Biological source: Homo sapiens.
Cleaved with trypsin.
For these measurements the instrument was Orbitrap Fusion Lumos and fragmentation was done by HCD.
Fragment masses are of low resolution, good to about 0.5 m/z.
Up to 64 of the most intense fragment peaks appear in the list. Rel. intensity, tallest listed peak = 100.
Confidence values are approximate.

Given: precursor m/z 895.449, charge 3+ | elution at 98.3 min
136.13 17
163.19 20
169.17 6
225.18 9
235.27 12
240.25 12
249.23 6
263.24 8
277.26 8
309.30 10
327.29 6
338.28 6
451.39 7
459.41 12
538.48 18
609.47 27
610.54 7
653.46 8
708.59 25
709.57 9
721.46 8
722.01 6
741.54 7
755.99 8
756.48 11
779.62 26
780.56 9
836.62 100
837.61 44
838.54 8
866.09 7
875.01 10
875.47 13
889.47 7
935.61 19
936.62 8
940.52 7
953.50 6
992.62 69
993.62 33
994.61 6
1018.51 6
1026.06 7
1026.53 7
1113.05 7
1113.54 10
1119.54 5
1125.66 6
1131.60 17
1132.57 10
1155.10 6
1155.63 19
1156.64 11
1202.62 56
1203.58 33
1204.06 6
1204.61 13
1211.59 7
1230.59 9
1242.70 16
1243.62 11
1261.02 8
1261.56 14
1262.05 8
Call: unassigned
Measured neutral mass: 2683.325 Da